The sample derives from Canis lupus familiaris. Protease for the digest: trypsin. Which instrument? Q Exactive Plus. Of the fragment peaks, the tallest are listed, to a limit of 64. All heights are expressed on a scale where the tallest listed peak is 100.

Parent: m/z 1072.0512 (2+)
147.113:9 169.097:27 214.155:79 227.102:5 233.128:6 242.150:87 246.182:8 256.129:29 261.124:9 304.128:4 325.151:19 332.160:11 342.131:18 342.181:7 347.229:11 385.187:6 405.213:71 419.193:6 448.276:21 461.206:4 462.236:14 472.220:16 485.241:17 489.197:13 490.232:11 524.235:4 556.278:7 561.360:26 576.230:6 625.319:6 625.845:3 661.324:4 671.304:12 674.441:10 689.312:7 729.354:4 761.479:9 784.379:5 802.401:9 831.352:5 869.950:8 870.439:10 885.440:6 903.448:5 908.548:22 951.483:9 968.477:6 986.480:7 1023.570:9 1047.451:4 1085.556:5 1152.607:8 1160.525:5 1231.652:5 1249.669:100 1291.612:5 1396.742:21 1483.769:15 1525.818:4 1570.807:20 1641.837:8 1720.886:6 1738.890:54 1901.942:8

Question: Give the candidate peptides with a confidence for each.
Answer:
1) QLYPASSFPEDFSILTTVK, probability 0.99

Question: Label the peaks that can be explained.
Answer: [(147.113, "y1"), (169.097, "int(PA)"), (214.155, "a2"), (227.102, "int(PE)"), (233.128, "int(YP-CO)"), (242.150, "b2"), (246.182, "y2"), (256.129, "int(PAS)"), (261.124, "int(YP)"), (332.160, "int(YPA)"), (342.131, "int(PED)"), (347.229, "y3"), (405.213, "b3"), (419.193, "int(YPAS)"), (448.276, "y4"), (461.206, "int(SFPE)"), (485.241, "b4-NH3"), (489.197, "int(FPED)"), (490.232, "int(PASSF)"), (556.278, "b5-NH3"), (561.360, "y5"), (576.230, "int(PEDFS)"), (674.441, "y6"), (689.312, "int(PEDFSI)"), (729.354, "b7-H2O"), (761.479, "y7"), (869.950, "y16 2+"), (908.548, "y8"), (951.483, "y17 2+"), (1023.570, "y9"), (1152.607, "y10"), (1231.652, "y11-H2O"), (1249.669, "y11"), (1396.742, "y12"), (1483.769, "y13"), (1570.807, "y14"), (1641.837, "y15"), (1720.886, "y16-H2O"), (1738.890, "y16"), (1901.942, "y17")]

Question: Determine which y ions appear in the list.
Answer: y1, y2, y3, y4, y5, y6, y7, y8, y9, y10, y11, y12, y13, y14, y15, y16 and y17.

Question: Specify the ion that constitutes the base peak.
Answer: m/z 1249.669 represents y11, namely the last 11 residues (PEDFSILTTVK), charge 1+.

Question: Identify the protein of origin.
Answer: Fibrillar collagen NC1 domain-containing protein (A0A8C0P7S8), residues 94 to 112; it is shared, with other genes numbering 8.

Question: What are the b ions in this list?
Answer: b2 and b3.